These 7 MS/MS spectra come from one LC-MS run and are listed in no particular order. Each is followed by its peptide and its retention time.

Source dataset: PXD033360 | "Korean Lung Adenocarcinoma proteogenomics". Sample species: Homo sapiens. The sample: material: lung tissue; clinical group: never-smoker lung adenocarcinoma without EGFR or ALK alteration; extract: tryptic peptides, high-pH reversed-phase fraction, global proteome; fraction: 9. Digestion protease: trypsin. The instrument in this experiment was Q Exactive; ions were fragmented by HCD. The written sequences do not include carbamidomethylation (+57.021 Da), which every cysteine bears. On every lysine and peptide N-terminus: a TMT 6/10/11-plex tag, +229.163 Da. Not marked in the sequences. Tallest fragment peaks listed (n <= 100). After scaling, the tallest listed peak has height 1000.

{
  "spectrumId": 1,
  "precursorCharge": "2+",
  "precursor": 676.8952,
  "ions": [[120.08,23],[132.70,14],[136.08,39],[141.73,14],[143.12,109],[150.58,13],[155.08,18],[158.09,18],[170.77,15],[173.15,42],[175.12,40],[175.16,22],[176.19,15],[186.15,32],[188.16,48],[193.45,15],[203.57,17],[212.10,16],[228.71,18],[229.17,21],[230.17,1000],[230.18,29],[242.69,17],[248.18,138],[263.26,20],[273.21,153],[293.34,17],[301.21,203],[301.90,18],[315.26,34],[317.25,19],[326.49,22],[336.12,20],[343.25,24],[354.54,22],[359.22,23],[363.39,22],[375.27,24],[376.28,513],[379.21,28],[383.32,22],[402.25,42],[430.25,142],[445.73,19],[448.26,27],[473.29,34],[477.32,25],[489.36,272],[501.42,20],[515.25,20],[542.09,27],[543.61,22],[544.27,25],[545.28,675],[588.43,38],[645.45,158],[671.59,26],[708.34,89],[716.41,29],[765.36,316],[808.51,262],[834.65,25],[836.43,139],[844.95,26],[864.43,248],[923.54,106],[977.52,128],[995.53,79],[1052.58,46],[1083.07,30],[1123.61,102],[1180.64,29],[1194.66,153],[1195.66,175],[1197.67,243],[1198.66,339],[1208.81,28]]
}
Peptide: AEDYGVIK (high)
Labelled peaks:
imm(Y): 136.08
tag ion: 230.17
a1: 273.21
b1: 301.21
int DYG: 336.12
y1: 376.28
a2: 402.25
b2: 430.25
y2: 489.36
b3: 545.28
y3: 588.43
y4: 645.45
b4: 708.34
b5: 765.36
y5: 808.51
a6: 836.43
b6: 864.43
y6: 923.54
b7: 977.52
y7: 1052.58
RT (min): 126.0

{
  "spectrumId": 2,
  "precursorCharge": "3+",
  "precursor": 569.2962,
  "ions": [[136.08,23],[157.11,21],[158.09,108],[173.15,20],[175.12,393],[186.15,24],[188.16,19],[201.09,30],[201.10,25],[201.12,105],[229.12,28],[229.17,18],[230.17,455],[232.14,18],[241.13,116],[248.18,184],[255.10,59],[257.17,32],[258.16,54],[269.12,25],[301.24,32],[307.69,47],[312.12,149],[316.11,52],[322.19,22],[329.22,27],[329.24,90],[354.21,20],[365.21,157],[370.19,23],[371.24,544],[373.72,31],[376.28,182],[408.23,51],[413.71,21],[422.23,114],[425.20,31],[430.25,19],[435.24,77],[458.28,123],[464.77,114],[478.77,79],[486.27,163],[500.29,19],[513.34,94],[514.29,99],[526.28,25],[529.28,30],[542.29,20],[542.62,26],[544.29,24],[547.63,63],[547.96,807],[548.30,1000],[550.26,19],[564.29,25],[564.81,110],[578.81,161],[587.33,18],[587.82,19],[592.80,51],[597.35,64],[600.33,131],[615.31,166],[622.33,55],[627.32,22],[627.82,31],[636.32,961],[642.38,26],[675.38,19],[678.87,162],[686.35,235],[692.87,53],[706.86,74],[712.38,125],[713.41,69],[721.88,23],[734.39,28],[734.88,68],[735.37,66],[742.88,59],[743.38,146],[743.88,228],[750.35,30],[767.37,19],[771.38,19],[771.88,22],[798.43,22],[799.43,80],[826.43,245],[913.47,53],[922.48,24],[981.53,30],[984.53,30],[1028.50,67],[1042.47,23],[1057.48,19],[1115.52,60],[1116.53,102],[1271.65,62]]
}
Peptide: VERDNLAEDIM(ox)R (high)
Labelled peaks:
y1-H2O: 157.11
y1-NH3: 158.09
y1: 175.12
tag ion: 230.17
y2-CH4SO: 258.16
a1: 301.24
b3++: 307.69
int AED: 316.11
b1: 329.24
b4++: 365.21
y3-CH4SO: 371.24
b5-NH3++: 413.71
b5++: 422.23
y3: 435.24
b2: 458.28
b6++: 478.77
y4-CH4SO: 486.27
b7++: 514.29
prec-CH4SO+++: 547.96
prec-CH4SO+++ 13C: 548.30
y4: 550.26
b8++: 578.81
b3-NH3: 597.35
y5-CH4SO: 615.31
b9-H2O++: 627.32
b9-NH3++: 627.82
b9++: 636.32
y6-CH4SO: 686.35
b10++: 692.87
b4-NH3: 712.38
y6: 750.35
y7-CH4SO: 799.43
b5-NH3: 826.43
y8-CH4SO: 913.47
y9-CH4SO: 1028.50
b9: 1271.65
RT (min): 109.4

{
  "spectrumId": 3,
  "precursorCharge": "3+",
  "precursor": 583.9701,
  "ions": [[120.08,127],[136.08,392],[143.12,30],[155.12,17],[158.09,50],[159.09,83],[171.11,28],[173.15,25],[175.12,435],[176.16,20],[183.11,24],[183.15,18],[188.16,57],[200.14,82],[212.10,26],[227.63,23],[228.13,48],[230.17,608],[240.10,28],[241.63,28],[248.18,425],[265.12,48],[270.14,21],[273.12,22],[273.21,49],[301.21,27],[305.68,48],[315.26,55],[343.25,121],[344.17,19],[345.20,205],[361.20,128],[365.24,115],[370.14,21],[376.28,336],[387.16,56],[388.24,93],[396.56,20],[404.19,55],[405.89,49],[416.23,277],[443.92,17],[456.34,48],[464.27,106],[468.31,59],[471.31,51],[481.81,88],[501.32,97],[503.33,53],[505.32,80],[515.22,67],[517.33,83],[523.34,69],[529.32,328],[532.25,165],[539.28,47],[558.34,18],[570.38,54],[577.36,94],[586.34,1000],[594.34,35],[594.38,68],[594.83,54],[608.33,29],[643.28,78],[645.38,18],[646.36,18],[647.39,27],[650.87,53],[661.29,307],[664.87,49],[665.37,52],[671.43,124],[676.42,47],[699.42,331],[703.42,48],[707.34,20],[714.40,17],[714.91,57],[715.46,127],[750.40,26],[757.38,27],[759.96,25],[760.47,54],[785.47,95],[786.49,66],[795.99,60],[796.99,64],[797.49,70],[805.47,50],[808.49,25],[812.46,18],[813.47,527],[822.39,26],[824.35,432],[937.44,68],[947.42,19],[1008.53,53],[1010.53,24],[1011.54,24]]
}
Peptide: DALGLNIYEQNDR (high)
Labelled peaks:
imm(Y): 136.08
int LG-CO: 143.12
y1-NH3: 158.09
int LG: 171.11
y1: 175.12
int LN-CO: 200.14
int LN: 228.13
tag ion: 230.17
y2-NH3: 273.12
b1: 345.20
y3-NH3: 387.16
a2: 388.24
y3: 404.19
b2: 416.23
a3: 501.32
y4-NH3: 515.22
b3: 529.32
y4: 532.25
a4: 558.34
b4: 586.34
y5-H2O: 643.28
y5: 661.29
a5: 671.43
b5: 699.42
a6: 785.47
b6: 813.47
y6: 824.35
y7: 937.44
RT (min): 147.5

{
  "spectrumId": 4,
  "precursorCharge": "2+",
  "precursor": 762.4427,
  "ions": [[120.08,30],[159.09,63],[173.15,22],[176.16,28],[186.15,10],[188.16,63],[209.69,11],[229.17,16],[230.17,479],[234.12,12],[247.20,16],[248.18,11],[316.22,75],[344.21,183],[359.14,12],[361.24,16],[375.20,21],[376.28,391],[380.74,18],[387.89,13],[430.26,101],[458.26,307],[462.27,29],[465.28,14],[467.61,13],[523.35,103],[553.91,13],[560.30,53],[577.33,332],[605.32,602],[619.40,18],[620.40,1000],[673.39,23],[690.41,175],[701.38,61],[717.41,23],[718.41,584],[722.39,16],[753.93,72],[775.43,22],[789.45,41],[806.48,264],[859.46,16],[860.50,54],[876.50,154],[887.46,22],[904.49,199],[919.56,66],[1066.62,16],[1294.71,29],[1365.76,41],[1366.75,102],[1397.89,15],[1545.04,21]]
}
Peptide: NNFLWPFK (high)
Labelled peaks:
imm(F): 120.08
imm(W): 159.09
tag ion: 230.17
a1: 316.22
b1: 344.21
int NFL: 375.20
y1: 376.28
a2: 430.26
b2: 458.26
y2: 523.35
a3: 577.33
b3: 605.32
y3: 620.40
a4: 690.41
b4-NH3: 701.38
b4: 718.41
prec-NH3++: 753.93
y4-NH3: 789.45
y4: 806.48
a5: 876.50
b5-NH3: 887.46
b5: 904.49
y5: 919.56
y6: 1066.62
RT (min): 171.9

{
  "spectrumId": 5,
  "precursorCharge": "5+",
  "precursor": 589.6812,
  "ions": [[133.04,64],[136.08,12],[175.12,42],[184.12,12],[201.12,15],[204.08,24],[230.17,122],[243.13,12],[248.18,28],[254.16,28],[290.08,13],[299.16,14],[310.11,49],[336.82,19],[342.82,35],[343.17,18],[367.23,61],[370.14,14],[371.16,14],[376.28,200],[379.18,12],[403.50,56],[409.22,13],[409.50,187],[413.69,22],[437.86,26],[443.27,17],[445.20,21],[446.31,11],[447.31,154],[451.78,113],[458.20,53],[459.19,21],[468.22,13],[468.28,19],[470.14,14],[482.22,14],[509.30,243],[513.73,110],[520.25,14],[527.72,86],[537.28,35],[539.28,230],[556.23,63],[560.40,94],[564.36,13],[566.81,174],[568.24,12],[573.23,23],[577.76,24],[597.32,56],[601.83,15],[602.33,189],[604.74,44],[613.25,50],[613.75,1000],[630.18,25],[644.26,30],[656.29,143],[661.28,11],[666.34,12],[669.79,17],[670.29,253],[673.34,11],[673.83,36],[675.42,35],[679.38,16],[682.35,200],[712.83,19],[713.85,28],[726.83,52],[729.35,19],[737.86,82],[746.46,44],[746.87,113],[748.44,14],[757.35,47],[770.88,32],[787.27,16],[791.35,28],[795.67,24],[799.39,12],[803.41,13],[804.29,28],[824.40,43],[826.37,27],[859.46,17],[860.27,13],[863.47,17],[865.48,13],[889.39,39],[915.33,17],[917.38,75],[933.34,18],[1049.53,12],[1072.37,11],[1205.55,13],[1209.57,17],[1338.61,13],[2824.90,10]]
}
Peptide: HTECCHGDLLECADDRADLAK (high)
Labelled peaks:
imm(C(cam)): 133.04
b1++: 184.12
tag ion: 230.17
int LE: 243.13
int EC: 290.08
b3++: 299.16
int HGD: 310.11
int DRA: 343.17
b1: 367.23
b7+++: 371.16
y1: 376.28
b4++: 379.18
b8+++: 409.50
y6-NH3++: 443.27
y2: 447.31
y6++: 451.78
int ADDR: 458.20
b5++: 459.19
b2: 468.28
int CHGD: 470.14
y7++: 509.30
b6++: 527.72
b7++: 556.23
y3: 560.40
y8++: 566.81
b3: 597.32
y9++: 602.33
b8-H2O++: 604.74
b8++: 613.75
b9-H2O++: 661.28
b9++: 670.29
y10-H2O++: 673.34
y10-NH3++: 673.83
y4: 675.42
y10++: 682.35
b10++: 726.83
a4: 729.35
y11-H2O++: 737.86
y5: 746.46
y11++: 746.87
b4: 757.35
b11++: 791.35
b18+++: 795.67
y12++: 803.41
y19+++: 826.37
a5: 889.39
b5: 917.38
RT (min): 110.1

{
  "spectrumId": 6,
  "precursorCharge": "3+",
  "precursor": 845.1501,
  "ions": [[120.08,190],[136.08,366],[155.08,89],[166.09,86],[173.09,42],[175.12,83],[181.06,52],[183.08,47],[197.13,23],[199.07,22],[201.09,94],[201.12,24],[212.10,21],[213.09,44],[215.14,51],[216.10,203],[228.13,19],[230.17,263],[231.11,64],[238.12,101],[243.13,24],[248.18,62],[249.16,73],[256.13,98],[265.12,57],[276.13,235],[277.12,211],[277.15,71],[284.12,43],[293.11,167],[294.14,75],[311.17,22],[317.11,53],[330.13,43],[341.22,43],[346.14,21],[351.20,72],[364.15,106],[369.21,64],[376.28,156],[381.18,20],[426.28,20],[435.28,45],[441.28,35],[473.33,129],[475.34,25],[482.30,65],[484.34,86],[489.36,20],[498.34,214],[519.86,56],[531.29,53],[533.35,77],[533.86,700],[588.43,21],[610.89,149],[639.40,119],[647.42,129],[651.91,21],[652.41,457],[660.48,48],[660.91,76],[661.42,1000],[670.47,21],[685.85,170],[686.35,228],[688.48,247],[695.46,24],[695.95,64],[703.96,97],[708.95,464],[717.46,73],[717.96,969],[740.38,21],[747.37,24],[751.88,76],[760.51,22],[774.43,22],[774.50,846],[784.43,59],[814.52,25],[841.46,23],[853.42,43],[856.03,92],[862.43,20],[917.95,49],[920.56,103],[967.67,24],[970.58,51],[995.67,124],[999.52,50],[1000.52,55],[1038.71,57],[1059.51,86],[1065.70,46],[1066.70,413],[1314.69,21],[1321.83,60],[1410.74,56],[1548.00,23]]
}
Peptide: TKPPLAPGTILYEAELSQF (high)
Labelled peaks:
imm(F): 120.08
imm(Y): 136.08
int PG: 155.08
y1: 166.09
int EA-CO: 173.09
int EA-H2O: 183.08
int TI-H2O: 197.13
int EA: 201.09
int LS: 201.12
int TI: 215.14
int SQ: 216.10
tag ion: 230.17
int PGT-H2O: 238.12
int EL: 243.13
int LY-CO: 249.16
int PGT: 256.13
int YE-CO: 265.12
y2-H2O: 276.13
y2-NH3: 277.12
int LY: 277.15
int YE: 293.11
y2: 294.14
int EAE: 330.13
y3-NH3: 364.15
int PGTI: 369.21
y3: 381.18
int PGTIL: 482.30
b5++: 498.34
b6++: 533.86
b8++: 610.89
b9-H2O++: 652.41
a2: 660.48
b9++: 661.42
b2-H2O: 670.47
b2: 688.48
b10-H2O++: 708.95
b10++: 717.96
b11++: 774.50
b12++: 856.03
b13++: 920.56
a5: 967.67
b5: 995.67
a6: 1038.71
b6: 1066.70
b9: 1321.83
b11: 1548.00
RT (min): 174.1

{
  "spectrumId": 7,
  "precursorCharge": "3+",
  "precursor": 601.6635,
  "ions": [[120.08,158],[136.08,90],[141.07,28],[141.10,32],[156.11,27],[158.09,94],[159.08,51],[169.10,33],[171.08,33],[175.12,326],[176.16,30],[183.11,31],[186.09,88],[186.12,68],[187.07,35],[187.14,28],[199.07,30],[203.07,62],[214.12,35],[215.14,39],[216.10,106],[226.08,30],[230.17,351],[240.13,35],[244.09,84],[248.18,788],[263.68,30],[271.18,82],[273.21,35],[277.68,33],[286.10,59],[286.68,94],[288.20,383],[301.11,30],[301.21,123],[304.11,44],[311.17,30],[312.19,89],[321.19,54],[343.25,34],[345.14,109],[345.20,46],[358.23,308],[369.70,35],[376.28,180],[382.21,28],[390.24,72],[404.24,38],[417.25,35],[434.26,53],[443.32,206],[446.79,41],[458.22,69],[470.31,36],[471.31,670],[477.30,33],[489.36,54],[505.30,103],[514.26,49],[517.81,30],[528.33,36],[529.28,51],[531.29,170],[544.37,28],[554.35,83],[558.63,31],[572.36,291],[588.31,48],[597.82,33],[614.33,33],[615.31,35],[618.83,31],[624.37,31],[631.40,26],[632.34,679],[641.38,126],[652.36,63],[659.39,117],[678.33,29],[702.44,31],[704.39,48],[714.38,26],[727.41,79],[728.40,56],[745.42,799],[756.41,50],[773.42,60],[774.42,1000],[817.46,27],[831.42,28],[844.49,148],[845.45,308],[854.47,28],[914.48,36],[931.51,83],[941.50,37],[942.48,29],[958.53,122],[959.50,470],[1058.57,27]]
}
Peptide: AGITSDANVLTNELR (high)
Labelled peaks:
y1-NH3: 158.09
int DA-CO: 159.08
y1: 175.12
int AN: 186.09
int NV-CO: 186.12
int DA: 187.07
int IT-CO: 187.14
int SD: 203.07
int NV: 214.12
int IT: 215.14
int TN: 216.10
int NE-H2O: 226.08
tag ion: 230.17
int NE: 244.09
y2-NH3: 271.18
a1: 273.21
int TSD-H2O: 286.10
y2: 288.20
int DAN: 301.11
b1: 301.21
int TSD: 304.11
int TNE: 345.14
b2: 358.23
y3: 417.25
a3: 443.32
int LTNE: 458.22
b3: 471.31
y4-NH3: 514.26
y4: 531.29
a4: 544.37
b4-H2O: 554.35
b4: 572.36
y5-H2O: 614.33
y5-NH3: 615.31
a5: 631.40
y5: 632.34
b5-H2O: 641.38
b5: 659.39
y13-H2O++: 714.38
y6-H2O: 727.41
y6-NH3: 728.40
y6: 745.42
b6-H2O: 756.41
b6: 774.42
a7: 817.46
y7: 844.49
b7: 845.45
a8: 931.51
b8-NH3: 942.48
y8: 958.53
b8: 959.50
b9: 1058.57
RT (min): 150.9